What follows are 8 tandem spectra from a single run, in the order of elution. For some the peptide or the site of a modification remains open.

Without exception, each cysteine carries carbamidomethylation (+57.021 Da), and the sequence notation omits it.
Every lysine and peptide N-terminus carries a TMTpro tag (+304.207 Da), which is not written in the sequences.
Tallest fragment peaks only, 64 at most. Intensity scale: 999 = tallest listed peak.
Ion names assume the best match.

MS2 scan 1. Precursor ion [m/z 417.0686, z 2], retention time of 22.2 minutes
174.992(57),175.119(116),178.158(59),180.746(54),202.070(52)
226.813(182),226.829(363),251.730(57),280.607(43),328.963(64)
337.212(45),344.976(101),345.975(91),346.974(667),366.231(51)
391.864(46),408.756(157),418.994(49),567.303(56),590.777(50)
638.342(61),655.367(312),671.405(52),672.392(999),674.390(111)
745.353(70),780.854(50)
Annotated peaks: nothing assigned
What it could be: no peptide assigned

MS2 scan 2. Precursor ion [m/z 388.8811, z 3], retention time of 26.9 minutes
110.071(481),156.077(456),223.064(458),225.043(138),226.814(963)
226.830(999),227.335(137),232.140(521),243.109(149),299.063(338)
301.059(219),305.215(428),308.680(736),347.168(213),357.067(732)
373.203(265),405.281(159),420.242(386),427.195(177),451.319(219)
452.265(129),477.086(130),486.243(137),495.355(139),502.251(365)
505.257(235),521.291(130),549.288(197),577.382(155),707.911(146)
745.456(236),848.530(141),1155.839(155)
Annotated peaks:
ion	m/z
y2 +GR	232.140
y3 +D	347.168
y5++ +LR	308.680
y6++ +E	373.203
b1 +D	420.242
b2 +E	549.288
y4-NH3	486.243
a2	521.291
tag ion	305.215
What it could be:
#1 DELRDGR	weak

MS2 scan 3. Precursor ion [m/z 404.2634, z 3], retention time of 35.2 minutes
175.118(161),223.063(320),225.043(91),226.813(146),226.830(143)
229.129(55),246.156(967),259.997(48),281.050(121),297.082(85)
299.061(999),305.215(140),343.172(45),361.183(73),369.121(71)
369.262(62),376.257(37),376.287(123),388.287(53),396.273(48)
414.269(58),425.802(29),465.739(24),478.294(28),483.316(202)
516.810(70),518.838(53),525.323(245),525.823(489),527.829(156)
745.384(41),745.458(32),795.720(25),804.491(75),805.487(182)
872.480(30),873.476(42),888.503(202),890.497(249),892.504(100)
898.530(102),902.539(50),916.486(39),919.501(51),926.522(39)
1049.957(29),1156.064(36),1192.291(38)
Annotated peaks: nothing assigned
What it could be: not identified

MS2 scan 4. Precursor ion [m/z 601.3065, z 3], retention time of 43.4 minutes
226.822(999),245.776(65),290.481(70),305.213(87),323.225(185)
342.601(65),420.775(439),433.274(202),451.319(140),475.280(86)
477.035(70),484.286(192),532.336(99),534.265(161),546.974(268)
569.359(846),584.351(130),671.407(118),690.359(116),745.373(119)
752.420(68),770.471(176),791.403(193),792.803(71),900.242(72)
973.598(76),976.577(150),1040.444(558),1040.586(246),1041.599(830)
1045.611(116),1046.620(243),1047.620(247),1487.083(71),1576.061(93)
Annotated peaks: nothing assigned
What it could be: no peptide assigned

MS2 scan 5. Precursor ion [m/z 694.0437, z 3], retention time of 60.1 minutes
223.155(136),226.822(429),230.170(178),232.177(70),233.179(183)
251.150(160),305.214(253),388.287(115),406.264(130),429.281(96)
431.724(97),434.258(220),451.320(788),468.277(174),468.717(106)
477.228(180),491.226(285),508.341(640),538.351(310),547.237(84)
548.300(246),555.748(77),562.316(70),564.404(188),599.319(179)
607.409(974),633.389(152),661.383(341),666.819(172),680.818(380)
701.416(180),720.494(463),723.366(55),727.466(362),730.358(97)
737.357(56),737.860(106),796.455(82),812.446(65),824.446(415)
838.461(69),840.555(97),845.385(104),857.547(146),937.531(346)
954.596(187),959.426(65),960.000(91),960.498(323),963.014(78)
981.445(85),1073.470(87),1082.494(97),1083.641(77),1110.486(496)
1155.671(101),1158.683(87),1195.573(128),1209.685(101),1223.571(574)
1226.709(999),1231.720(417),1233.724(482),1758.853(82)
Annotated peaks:
ion	m/z
y1 +K	451.320
y2 +G	508.341
y3 +V	607.409
y4 +I	720.494
b8++	680.818
b9++ +I	737.357
tag ion	305.214
What it could be:
#1 MTCYSEQRIVGK	weak

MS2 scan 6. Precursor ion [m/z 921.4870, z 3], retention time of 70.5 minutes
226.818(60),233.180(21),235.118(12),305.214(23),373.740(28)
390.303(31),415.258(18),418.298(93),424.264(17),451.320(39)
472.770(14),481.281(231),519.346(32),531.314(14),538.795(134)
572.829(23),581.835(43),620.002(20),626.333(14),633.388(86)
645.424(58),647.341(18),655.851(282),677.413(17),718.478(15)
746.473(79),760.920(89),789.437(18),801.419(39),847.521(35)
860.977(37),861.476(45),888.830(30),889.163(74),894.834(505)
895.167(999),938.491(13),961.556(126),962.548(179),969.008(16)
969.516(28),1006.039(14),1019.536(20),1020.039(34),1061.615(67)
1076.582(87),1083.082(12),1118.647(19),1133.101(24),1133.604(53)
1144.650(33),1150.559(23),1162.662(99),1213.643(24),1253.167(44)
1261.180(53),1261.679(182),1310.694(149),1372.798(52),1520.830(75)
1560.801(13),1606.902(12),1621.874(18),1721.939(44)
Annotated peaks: nothing assigned
What it could be: not identified

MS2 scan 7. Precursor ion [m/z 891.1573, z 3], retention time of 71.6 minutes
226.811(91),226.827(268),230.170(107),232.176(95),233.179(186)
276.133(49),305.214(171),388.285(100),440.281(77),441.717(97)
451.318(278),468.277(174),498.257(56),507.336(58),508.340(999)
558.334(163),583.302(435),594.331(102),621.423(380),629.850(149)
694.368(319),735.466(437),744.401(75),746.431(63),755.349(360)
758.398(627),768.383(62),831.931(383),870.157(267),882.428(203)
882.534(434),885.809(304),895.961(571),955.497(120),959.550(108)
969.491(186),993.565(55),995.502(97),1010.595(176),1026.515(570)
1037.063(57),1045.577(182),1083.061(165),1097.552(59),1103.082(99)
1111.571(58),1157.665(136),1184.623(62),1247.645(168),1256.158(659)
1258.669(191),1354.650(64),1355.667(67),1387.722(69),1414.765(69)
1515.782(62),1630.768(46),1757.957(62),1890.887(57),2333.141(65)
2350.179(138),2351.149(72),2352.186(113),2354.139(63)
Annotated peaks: nothing assigned
What it could be: no peptide assigned

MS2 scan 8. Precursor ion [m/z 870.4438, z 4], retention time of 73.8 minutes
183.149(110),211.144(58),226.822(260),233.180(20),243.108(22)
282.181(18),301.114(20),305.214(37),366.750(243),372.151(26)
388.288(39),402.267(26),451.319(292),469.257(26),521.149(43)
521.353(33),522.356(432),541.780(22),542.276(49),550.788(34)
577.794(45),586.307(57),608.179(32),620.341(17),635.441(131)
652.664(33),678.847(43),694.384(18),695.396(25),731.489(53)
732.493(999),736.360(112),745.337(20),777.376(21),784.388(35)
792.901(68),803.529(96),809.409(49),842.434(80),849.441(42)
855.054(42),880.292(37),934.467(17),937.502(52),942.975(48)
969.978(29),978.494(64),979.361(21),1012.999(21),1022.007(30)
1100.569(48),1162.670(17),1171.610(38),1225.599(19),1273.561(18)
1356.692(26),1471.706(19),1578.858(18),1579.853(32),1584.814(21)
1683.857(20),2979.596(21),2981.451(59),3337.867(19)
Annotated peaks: nothing assigned
What it could be: unidentified

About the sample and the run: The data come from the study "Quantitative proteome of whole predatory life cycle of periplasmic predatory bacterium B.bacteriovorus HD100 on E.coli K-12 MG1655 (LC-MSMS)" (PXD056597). The sample was obtained from Bdellovibrio bacteriovorus HD100. Proteolysis was carried out with trypsin. Mass spectrometer used: Orbitrap Fusion Lumos.